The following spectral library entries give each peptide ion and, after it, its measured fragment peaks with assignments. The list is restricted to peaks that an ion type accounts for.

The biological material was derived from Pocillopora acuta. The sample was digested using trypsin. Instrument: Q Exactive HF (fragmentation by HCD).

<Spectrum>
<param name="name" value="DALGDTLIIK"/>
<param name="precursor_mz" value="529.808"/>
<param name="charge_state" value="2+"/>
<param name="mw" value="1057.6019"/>
<masses>74.0606 84.0814 86.0970 88.0398 129.1024 130.0865 143.1181 145.0616 147.1126 157.1339 159.0765 171.1130 173.0554 185.1294 187.0712 187.1442 197.1281 199.1805 215.1387 227.1764 242.1866 260.1963 272.1634 274.1030 286.1408 300.1562 330.1671 373.2810 387.1878 587.4114 702.4364 759.4617 872.5472</masses>
<heights>3 8 100 4 13 6 2 2 10 6 22 3 2 2 23 7 2 4 7 3 2 6 2 2 2 3 2 4 9 4 5 26 7</heights>
<label>"immonium T" "immonium K-NH3" "immonium L/I" "a1" "y1-H2O" "y1-NH3" "internal LG-CO" "internal GD-CO" "y1" "internal AL-CO" "a2" "internal LG" "internal GD" "internal AL" "b2" "internal TL-CO" "internal TL-H2O" "internal LI-CO" "internal TL" "internal LI" "y2-H2O" "y2" "a3" "internal GDT" "internal LGD" "b3" "internal DTL" "y3" "internal LGDT" "y5" "y6" "y7" "y8"</label>
</Spectrum>
Confidence: 99%

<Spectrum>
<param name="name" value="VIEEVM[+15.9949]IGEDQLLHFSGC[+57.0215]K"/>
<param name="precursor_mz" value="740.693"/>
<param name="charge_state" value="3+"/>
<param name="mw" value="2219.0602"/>
<masses>185.1649 213.1594 342.2023 364.1649 451.1982 471.2410 505.1956 598.2648 695.8250 735.3179 752.3659 825.8864 875.4135 961.4930 1071.5452 1072.5470 1089.5552 1204.5811 1333.6198 1390.6426 1503.7280</masses>
<heights>100 47 13 13 25 14 11 31 38 45 26 20 13 18 12 13 19 18 12 53 25</heights>
<label>"a2" "b2" "b3" "y3" "y4" "b4" "internal EEVM[+15.9949]" "y5" "y12 2+" "y6" "y13 2+" "y14 2+" "y15 2+" "y8" "y9-H2O" "y9-H2O M+1" "y9" "y10" "y11" "y12" "y13"</label>
</Spectrum>
Confidence: 99%

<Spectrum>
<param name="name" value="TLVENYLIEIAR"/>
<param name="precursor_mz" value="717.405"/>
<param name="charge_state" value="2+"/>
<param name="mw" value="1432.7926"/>
<masses>102.0554 136.0757 158.0924 175.1190 185.1646 187.1440 197.1285 199.1803 201.1233 213.1599 215.1390 226.0813 227.1755 229.1174 243.1331 244.0948 246.1566 314.2077 343.1605 359.2404 391.1972 439.2632 443.2516 488.2839 540.2646 601.3682 714.4525 877.5173 974.5310 991.5585 1102.5898 1120.6002 1219.6680</masses>
<heights>15 38 4 26 13 100 10 7 22 8 89 5 5 18 7 7 9 12 7 12 4 5 4 25 7 32 46 25 5 43 7 60 47</heights>
<label>"immonium E" "immonium Y" "y1-NH3" "y1" "internal LV-CO" "a2" "b2-H2O" "internal LI-CO" "internal VE-CO" "internal LV" "b2" "internal EN-H2O" "internal LI" "internal VE" "internal IE" "internal EN" "y2" "b3" "internal VEN" "y3" "internal NYL" "y7 2+" "b4" "y4" "b5-NH3" "y5" "y6" "y7" "y8-NH3" "y8" "y9-H2O" "y9" "y10"</label>
</Spectrum>
Confidence: 99%

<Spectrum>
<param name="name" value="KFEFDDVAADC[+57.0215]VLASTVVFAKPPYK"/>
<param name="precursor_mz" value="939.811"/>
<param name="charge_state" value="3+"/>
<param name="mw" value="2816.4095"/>
<masses>200.1397 201.1222 249.1221 258.1090 276.0648 276.1704 277.1176 310.1748 318.1808 347.1033 347.2079 359.1925 375.1320 378.1289 405.2136 407.2283 475.2800 476.7236 486.2722 504.2814 512.2441 552.2834 569.7556 632.3778 649.7700 667.3069 699.3057 703.4146 755.8461 782.3324 791.3671 850.4819 881.4033 949.5507 952.4357 1023.4801 1048.6224 1138.5085 1149.6648 1236.6991 1298.5350 1307.7446 1369.6064 1379.6012 1397.6038 1420.8220 1510.6942 1581.7400</masses>
<heights>3 2 2 3 3 2 3 2 2 3 3 2 2 2 4 7 2 3 8 100 5 3 7 15 8 4 6 12 5 7 4 30 16 36 19 13 13 16 11 23 21 19 3 2 28 10 7 4</heights>
<label>"internal AK" "internal TV" "internal FE-CO" "internal AAD" "internal DC[+57.0215]" "b2" "internal FE" "y2" "internal VFA" "internal ADC[+57.0215]" "internal FAK" "internal ASTV" "internal DC[+57.0215]V" "internal FDD" "b3" "y3" "y8 2+" "b8 2+" "y4-H2O" "y4" "b9 2+" "b4" "b10 2+" "y5" "b11 2+" "b5" "b12 2+" "y6" "b13 2+" "b6" "b14 2+" "y7" "b7" "y8" "b8" "b9" "y9" "b10" "y10" "y11" "b11" "y12" "a12" "b12-H2O" "b12" "y13" "b13" "b14"</label>
</Spectrum>
Confidence: 99%